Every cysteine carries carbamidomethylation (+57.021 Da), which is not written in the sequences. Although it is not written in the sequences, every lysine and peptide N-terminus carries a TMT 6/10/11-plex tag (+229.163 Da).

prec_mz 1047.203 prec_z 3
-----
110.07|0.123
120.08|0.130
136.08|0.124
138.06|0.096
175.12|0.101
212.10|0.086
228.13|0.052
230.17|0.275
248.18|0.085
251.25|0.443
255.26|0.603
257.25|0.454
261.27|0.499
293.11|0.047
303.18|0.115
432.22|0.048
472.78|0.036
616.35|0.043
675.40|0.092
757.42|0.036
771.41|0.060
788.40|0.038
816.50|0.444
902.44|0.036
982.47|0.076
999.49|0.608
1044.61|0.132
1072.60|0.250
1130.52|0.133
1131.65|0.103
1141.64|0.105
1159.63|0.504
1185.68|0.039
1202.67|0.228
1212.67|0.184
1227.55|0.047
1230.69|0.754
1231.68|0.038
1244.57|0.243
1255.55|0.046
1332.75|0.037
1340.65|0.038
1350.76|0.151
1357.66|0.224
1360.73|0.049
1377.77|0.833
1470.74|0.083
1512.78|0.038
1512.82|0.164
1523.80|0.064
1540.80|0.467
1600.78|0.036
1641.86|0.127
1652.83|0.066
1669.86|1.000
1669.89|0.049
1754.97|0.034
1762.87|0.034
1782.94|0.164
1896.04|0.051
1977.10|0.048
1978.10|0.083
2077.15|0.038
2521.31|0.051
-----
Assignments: 120.08: F immonium; 136.08: Y immonium; 175.12: y1+; 212.10: int PN; 228.13: int LN; 230.17: intact tag; 293.11: int YE; 303.18: y2+; 432.22: y3+; 472.78: b4++; 788.40: y6+; 816.50: b3+; 902.44: y7+; 982.47: y8-NH3+; 999.49: y8+; 1072.60: b5+; 1130.52: y9+; 1131.65: a6+; 1141.64: b6-H2O+; 1159.63: b6+; 1212.67: b7-H2O+; 1227.55: y10-NH3+; 1230.69: b7+; 1244.57: y10+; 1340.65: y11-NH3+; 1357.66: y11+; 1360.73: b8-NH3+; 1377.77: b8+; 1470.74: y12+; 1512.82: a9+; 1523.80: b9-NH3+; 1540.80: b9+; 1641.86: a10+; 1652.83: b10-NH3+; 1669.86: b10+; 1762.87: y14+; 1782.94: b11+; 1896.04: b12+
Match: NKDQQSAFYEILNMPNLNEEQR
Match confidence: confident
Chemical formula: C130[13C]8H217N35[15N]2O44S | Cleavages seen: 17 of 21 | Source protein: Immunoglobulin G-binding protein A (spa, P38507) | Residues: 101-122 | Taxon: Staphylococcus aureus | Observed mass: 3138.587 Da | Order not shown by the fragments: N1-D3, L17-E19

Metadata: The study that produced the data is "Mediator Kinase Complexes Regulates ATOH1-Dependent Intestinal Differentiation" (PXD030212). organism=Mus musculus. The sample: material: small intestinal organoids. The digest was prepared with trypsin. Acquired on Orbitrap Exploris 480.